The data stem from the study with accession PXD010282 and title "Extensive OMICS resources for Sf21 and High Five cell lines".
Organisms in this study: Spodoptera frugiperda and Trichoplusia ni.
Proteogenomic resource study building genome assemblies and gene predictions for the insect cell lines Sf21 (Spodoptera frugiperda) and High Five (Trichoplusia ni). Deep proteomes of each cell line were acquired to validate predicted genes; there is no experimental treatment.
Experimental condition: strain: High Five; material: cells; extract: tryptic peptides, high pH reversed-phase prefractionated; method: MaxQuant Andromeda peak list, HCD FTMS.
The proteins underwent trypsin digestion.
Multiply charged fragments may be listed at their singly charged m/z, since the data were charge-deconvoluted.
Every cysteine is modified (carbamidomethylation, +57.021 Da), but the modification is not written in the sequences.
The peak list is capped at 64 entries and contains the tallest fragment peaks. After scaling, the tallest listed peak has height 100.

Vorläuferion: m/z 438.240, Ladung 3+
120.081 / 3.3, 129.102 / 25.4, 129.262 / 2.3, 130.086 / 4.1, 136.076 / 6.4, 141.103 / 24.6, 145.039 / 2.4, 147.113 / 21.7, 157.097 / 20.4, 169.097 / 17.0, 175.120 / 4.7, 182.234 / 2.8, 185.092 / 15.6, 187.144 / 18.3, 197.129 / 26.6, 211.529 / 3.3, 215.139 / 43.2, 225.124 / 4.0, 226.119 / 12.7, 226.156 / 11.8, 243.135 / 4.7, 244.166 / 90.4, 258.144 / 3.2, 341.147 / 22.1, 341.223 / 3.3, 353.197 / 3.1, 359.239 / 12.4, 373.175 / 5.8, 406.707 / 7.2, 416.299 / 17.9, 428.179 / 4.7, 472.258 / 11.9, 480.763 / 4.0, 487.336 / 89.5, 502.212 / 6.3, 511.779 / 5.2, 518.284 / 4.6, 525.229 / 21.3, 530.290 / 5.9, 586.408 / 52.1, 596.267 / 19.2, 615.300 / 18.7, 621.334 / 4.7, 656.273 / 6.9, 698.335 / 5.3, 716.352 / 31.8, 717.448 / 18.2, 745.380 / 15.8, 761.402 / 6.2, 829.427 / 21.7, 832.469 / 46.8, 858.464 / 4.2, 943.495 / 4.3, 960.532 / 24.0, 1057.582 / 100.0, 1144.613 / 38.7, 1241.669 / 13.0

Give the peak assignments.
mz,ion
1057.582,y(9)
244.166,y(4)^2+
487.336,y(4)
586.408,y(5)
832.469,y(7)
1144.613,y(10)
129.102,y(1)-H2O
141.103,a(2)
960.532,y(8)
341.147,PQD internal
147.113,y(1)
525.229,PSPQD internal
157.097,PS-CO internal
596.267,b(6)
717.448,y(6)
416.299,y(3)
169.097,b(2)
185.092,PS internal
1241.669,y(11)
226.119,PQ internal
472.258,y(8)-NH3^2+
656.273,PSPQDM internal
428.179,SPQD internal
621.334,y(11)^2+
943.495,y(8)-NH3
130.086,y(1)-NH3
480.763,y(8)^2+
353.197,y(9)^3+

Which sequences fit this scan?
* APSPQDMVALRK: 99%